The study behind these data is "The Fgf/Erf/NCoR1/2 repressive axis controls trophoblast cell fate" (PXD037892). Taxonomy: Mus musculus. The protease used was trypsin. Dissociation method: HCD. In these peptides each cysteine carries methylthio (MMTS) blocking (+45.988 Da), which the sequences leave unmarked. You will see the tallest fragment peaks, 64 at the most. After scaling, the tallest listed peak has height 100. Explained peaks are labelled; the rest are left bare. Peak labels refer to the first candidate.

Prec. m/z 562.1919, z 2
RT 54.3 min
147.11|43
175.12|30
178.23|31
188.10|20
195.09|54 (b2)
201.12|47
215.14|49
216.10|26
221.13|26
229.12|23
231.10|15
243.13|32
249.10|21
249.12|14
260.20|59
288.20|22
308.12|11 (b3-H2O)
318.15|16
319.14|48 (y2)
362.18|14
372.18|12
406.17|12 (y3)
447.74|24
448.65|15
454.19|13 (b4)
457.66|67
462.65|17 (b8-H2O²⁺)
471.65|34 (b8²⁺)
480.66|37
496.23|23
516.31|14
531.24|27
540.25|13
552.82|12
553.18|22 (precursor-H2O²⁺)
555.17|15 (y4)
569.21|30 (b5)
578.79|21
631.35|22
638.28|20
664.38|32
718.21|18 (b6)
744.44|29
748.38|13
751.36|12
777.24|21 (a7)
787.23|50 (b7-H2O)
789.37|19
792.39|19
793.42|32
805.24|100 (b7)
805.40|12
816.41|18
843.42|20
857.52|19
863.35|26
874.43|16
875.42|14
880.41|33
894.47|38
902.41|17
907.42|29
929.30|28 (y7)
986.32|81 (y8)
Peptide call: HGMQDCSHY
ID confidence: very high
Molecular formula: C44H62N14O15S3; Theoretical neutral mass: 1122.3681 Da; Share of listed intensity explained: 32%; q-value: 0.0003; From protein: Probable helicase senataxin (Setx, A2AKX3); Residues: 1804-1812; Residues the ladder does not order: M3-Q4